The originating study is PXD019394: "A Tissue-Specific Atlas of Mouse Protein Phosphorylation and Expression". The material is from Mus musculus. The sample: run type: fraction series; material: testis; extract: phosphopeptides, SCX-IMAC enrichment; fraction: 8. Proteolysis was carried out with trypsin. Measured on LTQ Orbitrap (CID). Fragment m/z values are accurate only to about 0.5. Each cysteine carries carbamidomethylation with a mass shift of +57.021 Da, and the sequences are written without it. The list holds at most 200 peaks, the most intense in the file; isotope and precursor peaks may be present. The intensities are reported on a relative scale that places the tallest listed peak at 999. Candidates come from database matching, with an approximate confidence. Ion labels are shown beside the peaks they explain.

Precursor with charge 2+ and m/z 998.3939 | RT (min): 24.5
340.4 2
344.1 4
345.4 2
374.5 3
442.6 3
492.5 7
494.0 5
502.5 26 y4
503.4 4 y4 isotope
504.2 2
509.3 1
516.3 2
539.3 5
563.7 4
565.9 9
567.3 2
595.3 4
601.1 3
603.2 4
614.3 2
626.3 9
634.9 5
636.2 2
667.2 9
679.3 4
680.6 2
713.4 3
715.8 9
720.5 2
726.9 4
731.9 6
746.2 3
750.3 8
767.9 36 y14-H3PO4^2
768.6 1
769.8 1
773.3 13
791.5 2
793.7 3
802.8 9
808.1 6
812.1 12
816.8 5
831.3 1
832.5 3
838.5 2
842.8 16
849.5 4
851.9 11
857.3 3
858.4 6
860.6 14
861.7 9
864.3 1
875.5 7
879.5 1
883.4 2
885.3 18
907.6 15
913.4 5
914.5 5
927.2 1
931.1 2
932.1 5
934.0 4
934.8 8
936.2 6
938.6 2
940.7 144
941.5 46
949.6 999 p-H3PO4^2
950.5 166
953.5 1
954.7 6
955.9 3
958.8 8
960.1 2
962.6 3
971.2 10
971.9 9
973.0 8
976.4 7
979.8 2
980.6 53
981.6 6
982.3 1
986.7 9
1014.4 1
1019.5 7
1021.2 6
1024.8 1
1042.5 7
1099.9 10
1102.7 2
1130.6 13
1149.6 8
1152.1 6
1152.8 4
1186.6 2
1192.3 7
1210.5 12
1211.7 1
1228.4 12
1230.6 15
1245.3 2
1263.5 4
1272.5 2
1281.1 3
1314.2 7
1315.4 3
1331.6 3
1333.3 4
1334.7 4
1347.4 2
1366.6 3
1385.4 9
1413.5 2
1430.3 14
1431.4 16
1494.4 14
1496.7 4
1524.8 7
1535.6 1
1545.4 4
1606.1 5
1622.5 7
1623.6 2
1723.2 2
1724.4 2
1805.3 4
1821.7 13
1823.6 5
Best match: IYSSDSDEGS[Phospho]EEDKAQR
Estimated confidence: very likely, 95%
Mods: phosphorylation on S10
Monoisotopic mass: 1994.7742 Da
Intensity explained: 50%
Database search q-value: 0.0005
From protein: RNA polymerase-associated protein LEO1 (Leo1, Q5XJE5)
Location: 606-622
Species: Mus musculus
Measured neutral mass: 1994.773 Da